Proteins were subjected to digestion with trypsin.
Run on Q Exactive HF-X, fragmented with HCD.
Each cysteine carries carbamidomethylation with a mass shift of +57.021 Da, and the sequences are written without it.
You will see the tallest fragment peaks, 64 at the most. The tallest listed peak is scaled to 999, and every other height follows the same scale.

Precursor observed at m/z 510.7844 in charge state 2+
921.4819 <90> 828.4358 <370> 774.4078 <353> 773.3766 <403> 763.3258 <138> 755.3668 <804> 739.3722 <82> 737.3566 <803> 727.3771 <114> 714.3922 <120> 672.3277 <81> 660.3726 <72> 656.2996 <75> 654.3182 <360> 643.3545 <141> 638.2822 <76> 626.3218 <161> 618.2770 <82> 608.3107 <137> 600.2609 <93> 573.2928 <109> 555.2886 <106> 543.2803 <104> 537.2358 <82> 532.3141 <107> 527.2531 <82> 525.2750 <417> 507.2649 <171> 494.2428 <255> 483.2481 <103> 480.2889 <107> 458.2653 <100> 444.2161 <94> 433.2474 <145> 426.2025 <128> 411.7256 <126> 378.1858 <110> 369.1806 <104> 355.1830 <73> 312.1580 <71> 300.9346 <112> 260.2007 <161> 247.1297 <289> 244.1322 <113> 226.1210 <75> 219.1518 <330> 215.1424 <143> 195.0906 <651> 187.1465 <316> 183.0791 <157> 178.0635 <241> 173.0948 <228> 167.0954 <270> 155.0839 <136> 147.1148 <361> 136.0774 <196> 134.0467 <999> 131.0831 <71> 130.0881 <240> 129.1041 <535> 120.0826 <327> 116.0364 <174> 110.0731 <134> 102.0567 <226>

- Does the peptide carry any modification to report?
  No, none.

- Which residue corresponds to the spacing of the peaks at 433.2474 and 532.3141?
  The separation is 99.0667, consistent with valine (V) at residue mass 99.0684.

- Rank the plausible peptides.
  VFNQVTNAK (confidence 0.99)

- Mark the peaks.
  129.1041 (y1-H2O+), 147.1148 (y1+), 774.4078 (y7+), 219.1518 (a2+), 120.0826 (imm(F)), 130.0881 (y1-NH3+), 433.2474 (y4+), 643.3545 (y6-NH3+), 532.3141 (y5+), 921.4819 (y8+), 672.3277 (b6-NH3+), 660.3726 (y6+)

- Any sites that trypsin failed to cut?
  None.